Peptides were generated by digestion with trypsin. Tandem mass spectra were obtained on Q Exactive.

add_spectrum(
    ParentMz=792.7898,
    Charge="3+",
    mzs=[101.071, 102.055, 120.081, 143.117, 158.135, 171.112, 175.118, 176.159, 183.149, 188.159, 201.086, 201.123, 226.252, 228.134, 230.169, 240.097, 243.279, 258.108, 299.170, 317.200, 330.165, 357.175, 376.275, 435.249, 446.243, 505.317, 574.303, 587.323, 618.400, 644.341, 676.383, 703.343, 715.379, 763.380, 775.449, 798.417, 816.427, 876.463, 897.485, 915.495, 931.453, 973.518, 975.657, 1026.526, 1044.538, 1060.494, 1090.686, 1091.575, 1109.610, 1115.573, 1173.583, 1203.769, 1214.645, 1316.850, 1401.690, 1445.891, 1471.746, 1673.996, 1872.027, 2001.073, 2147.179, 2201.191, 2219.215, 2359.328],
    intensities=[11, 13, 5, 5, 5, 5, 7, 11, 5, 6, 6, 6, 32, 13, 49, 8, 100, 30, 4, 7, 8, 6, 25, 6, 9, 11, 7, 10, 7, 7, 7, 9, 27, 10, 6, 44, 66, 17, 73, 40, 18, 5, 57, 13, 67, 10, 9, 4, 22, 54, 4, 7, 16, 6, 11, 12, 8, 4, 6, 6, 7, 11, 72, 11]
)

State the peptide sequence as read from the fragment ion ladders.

Given a precursor m/z of 792.7898 and a charge of 3+, the neutral mass equals 2375.348 Da.

y ladder (C-terminus first), start = water + proton (19.018):
y1 376.275: +357.257 = K(+229.16)
y2 505.317: +129.042 = E
y3 618.400: +113.083 = L/I
y4 975.657: +357.257 = K(+229.16)
y5 1090.686: +115.029 = D
y6 1203.769: +113.083 = L/I
y7 1316.850: +113.081 = L/I
y8 1445.891: +129.041 = E
y10 1673.996: +228.105 = a gap consistent with D + L/I, or E + V, or M + P, or N + N
The whole peptide (MH+) lies 702.36 above the last y ion, matching unidentified residues

Reading the b ions from the N-terminus, with a proton (1.007) as the start:
b1 317.200: +316.193 = S with the terminal +229.16
b2 446.243: +129.043 = E
b3 574.303: +128.060 = Q
b4 703.343: +129.040 = E
b5 816.427: +113.084 = L/I
b6 931.453: +115.026 = D
b7 1060.494: +129.041 = E
b8 1173.583: +113.089 = L/I
b10 1401.690: +228.107 = a gap consistent with D + L/I, or E + V, or M + P
b12 1872.027: +470.337 = a gap consistent with K(+229.16) + L/I
b13 2001.073: +129.046 = E
(MH+ - H2O) less the final b ion: 357.27 = K(+229.16)

Result: [TMT6plex]-SEQELDELLDK[TMT6plex]IEK[TMT6plex], 2375.340 Da (calculated). Note that the steps do not separate L from I.

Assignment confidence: 0.99
Fragment assignments: [(376.275, "y1"), (505.317, "y2"), (618.400, "y3"), (975.657, "y4"), (1090.686, "y5"), (1203.769, "y6"), (1316.850, "y7"), (1445.891, "y8"), (1673.996, "y10"), (317.200, "b1"), (446.243, "b2"), (574.303, "b3"), (703.343, "b4"), (816.427, "b5"), (931.453, "b6"), (1060.494, "b7"), (1173.583, "b8"), (1401.690, "b10"), (1872.027, "b12"), (2001.073, "b13"), (798.417, "b5-H2O"), (101.071, "immonium Q"), (102.055, "immonium E"), (230.169, "intact tag")]